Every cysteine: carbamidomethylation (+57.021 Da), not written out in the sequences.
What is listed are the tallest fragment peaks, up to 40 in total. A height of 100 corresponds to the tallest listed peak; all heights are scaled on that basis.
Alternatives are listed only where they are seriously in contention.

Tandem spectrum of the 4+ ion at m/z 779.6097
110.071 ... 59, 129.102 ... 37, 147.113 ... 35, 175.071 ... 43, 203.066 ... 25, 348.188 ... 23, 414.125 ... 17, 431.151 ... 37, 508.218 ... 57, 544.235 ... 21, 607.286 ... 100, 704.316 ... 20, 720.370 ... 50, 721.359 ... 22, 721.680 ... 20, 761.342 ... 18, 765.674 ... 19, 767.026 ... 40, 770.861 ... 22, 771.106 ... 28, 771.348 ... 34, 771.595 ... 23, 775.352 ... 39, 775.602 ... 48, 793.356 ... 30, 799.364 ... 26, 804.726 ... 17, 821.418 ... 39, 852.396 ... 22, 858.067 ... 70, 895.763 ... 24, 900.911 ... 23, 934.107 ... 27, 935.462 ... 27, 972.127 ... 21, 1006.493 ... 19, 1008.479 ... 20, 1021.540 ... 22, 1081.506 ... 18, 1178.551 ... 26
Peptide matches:
1) DSNNLCLHFNPRFNAHGDANTIVCNSK (confidence 99%)
Modified residues: only the fixed ones
Molecular formula: C130H199N43O43S2
Cleavages seen: 16 of 26
Taxon: Homo sapiens
Precursor neutral mass: 3114.410 Da
Order taken from the database: D1-S2, F9-A15, G17-D18, N25-S26
Peak annotations:
147.113  y1
348.188  y3
508.218  y4
607.286  y5
720.370  y6
821.418  y7
935.462  y8
1006.493  y9
1178.551  y11
1081.506  y19++
767.026  y20+++
804.726  y21+++
858.067  y22+++
895.763  y23+++
203.066  b2
431.151  b4
544.235  b5
900.911  b15++
765.674  b20+++
799.364  b21+++
129.102  y1-H2O
414.125  b4-NH3
175.071  a2
775.352  precursor-NH3++++
110.071  imm H
775.602  precursor-NH3++++ isotope

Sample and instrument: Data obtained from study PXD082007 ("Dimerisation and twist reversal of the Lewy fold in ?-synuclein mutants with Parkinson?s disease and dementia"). Species of origin: Homo sapiens. Conditions of this sample: material: brain; extract: sarkosyl-insoluble fraction; method: label-free LC-MS/MS, Q Exactive Plus. Digestion was done with trypsin. For these spectra the fragmentation method was HCD.